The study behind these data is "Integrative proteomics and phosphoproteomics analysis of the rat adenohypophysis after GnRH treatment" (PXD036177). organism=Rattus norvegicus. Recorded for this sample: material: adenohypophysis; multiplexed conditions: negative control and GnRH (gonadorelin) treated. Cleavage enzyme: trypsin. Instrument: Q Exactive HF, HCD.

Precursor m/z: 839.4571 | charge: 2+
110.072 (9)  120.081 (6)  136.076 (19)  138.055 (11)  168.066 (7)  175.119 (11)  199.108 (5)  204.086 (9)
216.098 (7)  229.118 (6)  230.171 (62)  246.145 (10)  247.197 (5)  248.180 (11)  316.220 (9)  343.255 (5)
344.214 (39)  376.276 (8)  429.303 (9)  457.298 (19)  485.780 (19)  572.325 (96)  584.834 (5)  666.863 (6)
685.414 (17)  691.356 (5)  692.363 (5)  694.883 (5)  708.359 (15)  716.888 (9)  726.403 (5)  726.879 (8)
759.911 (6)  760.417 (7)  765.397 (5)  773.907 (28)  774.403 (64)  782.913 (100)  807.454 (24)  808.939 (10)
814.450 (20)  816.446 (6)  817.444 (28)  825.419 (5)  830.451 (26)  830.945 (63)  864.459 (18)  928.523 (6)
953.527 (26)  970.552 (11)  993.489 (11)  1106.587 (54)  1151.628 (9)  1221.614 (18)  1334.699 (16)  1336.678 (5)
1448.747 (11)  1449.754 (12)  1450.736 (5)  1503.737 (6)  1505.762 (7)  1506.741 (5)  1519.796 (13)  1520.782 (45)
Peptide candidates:
- (+229.16)-NLDIERPTYTNL (prob. 99%)
PTMs: a TMT 6/10/11-plex tag on the N-terminus | Calculated monoisotopic mass: 1676.8936 Da | Mass error: +3.6 ppm | Intensity explained: 57% | Cleavages seen: 9 of 11 | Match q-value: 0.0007 | Precursor neutral mass: 1676.900 Da | Specificity: one end was not made by the enzyme | Order taken from the database: P7-T8, Y9-T10
Ions assigned: 572.325 (b3) | 830.945 (parent-NH3^2+) | 230.171 (intact tag) | 1106.587 (y9) | 344.214 (b1) | 773.907 (b11^2+) | 953.527 (b6-NH3) | 830.451 (parent-H2O^2+) | 814.450 (b5) | 136.076 (immonium Y) | 485.780 (b6^2+) | 457.298 (b2) | 1221.614 (y10) | 864.459 (y7) | 685.414 (b4) | 1334.699 (y11) | 708.359 (y6) | 970.552 (b6) | 246.145 (y2) | 429.303 (a2) | 1151.628 (b8-NH3) | 316.220 (a1) | 716.888 (b10^2+) | 216.098 (int. TN) | 229.118 (y2-NH3) | 199.108 (int. PT) | 584.834 (b8^2+) | 765.397 (b11-NH3^2+)